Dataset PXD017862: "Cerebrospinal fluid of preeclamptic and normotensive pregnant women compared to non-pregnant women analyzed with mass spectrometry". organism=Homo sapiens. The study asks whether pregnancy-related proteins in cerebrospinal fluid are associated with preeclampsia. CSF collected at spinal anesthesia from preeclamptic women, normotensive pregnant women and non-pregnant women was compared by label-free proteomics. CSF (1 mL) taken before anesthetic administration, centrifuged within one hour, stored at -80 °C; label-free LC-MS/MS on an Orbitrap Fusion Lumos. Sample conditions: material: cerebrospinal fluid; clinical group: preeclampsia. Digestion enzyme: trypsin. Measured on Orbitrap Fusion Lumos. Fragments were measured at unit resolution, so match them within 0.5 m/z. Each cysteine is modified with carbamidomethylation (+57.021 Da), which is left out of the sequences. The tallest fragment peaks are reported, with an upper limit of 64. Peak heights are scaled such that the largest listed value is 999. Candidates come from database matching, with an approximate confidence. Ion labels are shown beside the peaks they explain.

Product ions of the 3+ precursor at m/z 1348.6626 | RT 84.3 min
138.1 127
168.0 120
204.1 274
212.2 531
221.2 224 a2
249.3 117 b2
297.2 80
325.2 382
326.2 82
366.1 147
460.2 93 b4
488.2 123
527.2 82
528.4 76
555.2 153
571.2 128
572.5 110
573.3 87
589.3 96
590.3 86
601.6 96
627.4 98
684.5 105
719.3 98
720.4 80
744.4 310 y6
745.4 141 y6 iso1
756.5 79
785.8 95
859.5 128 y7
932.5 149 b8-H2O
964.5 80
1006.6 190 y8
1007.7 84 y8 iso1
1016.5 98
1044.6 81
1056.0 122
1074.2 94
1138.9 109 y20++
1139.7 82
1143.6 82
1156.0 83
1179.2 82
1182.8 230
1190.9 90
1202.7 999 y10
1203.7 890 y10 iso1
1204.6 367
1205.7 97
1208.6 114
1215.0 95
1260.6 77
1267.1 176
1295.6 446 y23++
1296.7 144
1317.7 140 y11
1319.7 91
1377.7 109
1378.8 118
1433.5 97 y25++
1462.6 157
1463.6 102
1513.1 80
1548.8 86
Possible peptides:
1) TFPNLYTLATGLYPESHGIVGNSMYDPVFDATFHLR 90%
Modified residues: none